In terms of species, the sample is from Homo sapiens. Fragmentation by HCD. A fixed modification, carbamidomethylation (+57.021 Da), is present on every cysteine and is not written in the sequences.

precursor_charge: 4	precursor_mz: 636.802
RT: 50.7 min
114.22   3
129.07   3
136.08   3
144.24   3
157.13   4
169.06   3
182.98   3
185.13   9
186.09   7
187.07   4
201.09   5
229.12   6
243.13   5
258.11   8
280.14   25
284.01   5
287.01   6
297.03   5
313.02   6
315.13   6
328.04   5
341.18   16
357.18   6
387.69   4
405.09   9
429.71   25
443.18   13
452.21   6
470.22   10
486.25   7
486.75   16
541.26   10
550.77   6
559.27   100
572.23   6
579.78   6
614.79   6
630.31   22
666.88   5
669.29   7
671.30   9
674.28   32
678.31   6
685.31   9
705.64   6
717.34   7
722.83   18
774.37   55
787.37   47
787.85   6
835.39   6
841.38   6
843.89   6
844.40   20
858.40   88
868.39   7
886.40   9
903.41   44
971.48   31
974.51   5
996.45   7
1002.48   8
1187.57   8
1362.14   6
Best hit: LAGDMGELALEGAEGQVEGSAPDKEA
Match confidence: 99%
Close rivals: nothing close
Modifications: none | Calculated mass: 2543.1697 Da | Bond coverage: 14 of 25 | Source protein: cAMP-dependent protein kinase inhibitor gamma (PKIG, Q9Y2B9) | Location: 38-63 | Species: Homo sapiens
Fragment assignments:
129.07 → internal AG
157.13 → a2
169.06 → internal GE-H2O
185.13 → b2
186.09 → internal GQ
187.07 → internal GE
201.09 → y2-H2O
229.12 → internal VE
243.13 → internal EL
258.11 → internal EGA
280.14 → y5²⁺
315.13 → internal EGQ
341.18 → internal PDK
357.18 → b4
387.69 → y8²⁺
452.21 → y9²⁺
541.26 → y5-H2O
559.27 → y5
630.31 → y6
674.28 → b7
685.31 → y14-H2O²⁺
717.34 → y7
722.83 → y15²⁺
774.37 → y8
787.37 → b8
843.89 → y17²⁺
858.40 → b9
903.41 → y9
971.48 → b10
1002.48 → y10
1187.57 → y12